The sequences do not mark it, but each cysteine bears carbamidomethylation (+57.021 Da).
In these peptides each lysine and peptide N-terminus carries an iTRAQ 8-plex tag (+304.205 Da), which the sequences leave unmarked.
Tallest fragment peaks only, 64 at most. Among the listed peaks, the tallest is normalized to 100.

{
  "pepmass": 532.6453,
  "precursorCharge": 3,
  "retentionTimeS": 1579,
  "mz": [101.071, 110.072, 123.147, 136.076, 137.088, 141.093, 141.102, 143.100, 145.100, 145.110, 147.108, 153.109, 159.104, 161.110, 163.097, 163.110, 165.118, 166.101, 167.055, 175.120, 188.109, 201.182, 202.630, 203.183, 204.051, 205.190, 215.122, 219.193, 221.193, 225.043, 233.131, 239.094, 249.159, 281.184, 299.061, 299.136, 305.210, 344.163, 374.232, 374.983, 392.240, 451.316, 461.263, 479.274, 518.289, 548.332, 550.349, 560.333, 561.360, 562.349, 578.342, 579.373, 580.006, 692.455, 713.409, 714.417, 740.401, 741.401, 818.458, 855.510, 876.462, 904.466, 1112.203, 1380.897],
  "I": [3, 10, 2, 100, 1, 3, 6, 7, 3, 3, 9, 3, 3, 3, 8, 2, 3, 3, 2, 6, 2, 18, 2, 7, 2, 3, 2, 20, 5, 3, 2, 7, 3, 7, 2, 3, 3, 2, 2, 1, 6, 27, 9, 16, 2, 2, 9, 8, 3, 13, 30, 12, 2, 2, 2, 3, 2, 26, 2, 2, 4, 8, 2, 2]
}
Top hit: SSVYYIQK
Conf.: near certain
PTMs: only the fixed ones
Calculated monoisotopic mass: 1594.9180 Da
Matched intensity: 60%
Backbone bonds with an ion: 7 of 7
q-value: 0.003
Neutral mass: 1594.914 Da
Fragment ions: 451.316 = y1 +K | 579.373 = y2 +Q | 692.455 = y3 +I | 855.510 = y4 +Y | 392.240 = b1 +S | 479.274 = b2 +S | 578.342 = b3 +V | 741.401 = b4 +Y | 904.466 = b5 +Y | 561.360 = y2-H2O | 562.349 = y2-NH3 | 461.263 = b2-H2O | 560.333 = b3-H2O | 550.349 = a3 | 713.409 = a4 | 101.071 = immonium Q | 136.076 = immonium Y | 305.210 = whole tag

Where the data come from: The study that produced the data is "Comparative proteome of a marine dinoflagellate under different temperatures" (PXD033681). Sample from Prorocentrum donghaiense. Recorded for this sample: material: cells; medium: K medium in filtered seawater (30 psu); itraq mix: 19, 22, 25 and 28 °C, two biological replicates each. Cleavage enzyme: trypsin. The mass spectrometer used was Q Exactive, with HCD as the fragmentation method.